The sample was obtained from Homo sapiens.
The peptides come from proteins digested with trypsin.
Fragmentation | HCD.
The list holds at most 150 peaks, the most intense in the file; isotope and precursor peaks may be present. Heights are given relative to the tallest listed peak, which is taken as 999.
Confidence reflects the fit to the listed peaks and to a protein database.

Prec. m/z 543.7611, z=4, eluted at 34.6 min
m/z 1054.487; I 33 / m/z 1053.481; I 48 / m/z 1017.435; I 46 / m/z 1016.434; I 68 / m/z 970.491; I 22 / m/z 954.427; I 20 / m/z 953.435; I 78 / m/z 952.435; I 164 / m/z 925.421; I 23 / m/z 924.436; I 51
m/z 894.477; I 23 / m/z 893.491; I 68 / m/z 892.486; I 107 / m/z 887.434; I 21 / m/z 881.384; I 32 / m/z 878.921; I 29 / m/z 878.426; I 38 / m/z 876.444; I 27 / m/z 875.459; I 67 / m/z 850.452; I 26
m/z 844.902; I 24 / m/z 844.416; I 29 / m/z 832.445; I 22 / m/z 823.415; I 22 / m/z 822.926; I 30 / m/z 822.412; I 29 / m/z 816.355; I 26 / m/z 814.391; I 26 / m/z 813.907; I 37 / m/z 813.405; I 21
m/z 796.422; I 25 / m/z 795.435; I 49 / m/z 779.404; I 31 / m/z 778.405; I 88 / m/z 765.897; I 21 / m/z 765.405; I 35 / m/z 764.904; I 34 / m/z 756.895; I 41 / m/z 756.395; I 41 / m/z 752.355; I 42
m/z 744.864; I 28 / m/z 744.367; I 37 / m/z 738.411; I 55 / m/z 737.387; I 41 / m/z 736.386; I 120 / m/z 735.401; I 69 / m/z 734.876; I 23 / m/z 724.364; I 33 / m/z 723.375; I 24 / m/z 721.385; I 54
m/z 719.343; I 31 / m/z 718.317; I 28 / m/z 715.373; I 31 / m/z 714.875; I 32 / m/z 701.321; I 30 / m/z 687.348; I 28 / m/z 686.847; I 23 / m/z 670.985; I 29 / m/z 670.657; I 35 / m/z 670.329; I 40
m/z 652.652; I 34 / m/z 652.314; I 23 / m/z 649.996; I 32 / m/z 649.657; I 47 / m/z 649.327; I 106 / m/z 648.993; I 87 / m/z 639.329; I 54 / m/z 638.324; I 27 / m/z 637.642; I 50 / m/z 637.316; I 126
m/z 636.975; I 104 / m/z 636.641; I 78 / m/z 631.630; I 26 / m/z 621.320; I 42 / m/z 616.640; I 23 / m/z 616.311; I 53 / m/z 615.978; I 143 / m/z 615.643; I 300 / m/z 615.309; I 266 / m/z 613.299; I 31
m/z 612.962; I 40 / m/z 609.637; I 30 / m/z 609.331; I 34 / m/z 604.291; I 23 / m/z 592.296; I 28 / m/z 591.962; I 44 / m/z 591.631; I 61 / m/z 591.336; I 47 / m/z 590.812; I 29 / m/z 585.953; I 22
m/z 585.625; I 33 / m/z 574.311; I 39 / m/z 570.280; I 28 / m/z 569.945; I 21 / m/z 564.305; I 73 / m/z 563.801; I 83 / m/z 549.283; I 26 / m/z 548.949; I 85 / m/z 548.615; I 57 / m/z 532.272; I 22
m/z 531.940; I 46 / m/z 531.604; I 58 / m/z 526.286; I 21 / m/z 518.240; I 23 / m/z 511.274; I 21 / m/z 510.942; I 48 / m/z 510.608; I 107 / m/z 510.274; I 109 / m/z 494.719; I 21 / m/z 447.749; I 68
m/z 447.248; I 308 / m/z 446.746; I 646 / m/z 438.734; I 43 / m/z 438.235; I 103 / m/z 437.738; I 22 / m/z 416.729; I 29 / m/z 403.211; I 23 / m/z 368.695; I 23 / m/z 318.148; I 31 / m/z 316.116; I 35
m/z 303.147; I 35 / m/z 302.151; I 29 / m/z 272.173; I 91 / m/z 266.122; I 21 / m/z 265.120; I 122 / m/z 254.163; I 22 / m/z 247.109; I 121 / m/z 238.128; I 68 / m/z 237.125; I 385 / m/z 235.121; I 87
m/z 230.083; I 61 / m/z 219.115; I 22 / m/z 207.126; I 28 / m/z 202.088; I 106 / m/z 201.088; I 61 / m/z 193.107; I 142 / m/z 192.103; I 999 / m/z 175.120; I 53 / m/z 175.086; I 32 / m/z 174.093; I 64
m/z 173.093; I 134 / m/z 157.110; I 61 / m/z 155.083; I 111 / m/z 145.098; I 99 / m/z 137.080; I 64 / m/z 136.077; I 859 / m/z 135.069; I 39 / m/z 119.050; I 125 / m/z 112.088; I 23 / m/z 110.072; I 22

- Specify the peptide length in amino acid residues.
  The peptide is 17 residues long.

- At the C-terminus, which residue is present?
  The residue is arginine (R).

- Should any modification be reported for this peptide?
  Yes, record oxidation on M6.

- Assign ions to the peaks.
  175.120 = y1, 272.173 = y2, 591.336 = y4, 738.411 = y5, 795.435 = y6, 892.486 = y7, 446.746 = y7++, 563.801 = y9++, 531.604 = y12+++, 569.945 = y13+++, 612.962 = y14+++, 636.641 = y15+++, 670.329 = y16+++, 265.120 = b2, 157.110 = y1-H2O, 254.163 = y2-H2O, 574.311 = y4-NH3, 721.385 = y5-NH3, 778.405 = y6-NH3, 875.459 = y7-NH3, 438.235 = y7-NH3++, 714.875 = y11-NH3++, 247.109 = b2-H2O, 318.148 = b3-H2O, 237.125 = a2, 145.098 = int TA-CO, 155.083 = int PG, 173.093 = int TA, 201.088 = int AE, 207.126 = int PH-CO, 235.121 = int PH, 302.151 = int PGF, 316.116 = int AED, 621.320 = int PGFYR, 110.072 = H immonium, 112.088 = R-NH3 immonium, 136.077 = Y immonium, 137.080 = Y immonium isotope, 238.128 = a2 isotope, 266.122 = b2 isotope, 438.734 = y7-NH3++ isotope, 447.248 = y7++ isotope, 447.749 = y7++ 2nd isotope, 531.940 = y12+++ isotope, 532.272 = y12+++ 2nd isotope, 564.305 = y9++ isotope, 570.280 = y13+++ isotope, 613.299 = y14+++ isotope, 636.975 = y15+++ isotope, 715.373 = y11-NH3++ isotope, 779.404 = y6-NH3 isotope, 893.491 = y7 isotope

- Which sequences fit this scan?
  YTAEDM[+15.9949]YRPHPGFYRPR
Estimated confidence: secure
Lower-ranked matches: none close

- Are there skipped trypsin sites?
  Count: 0.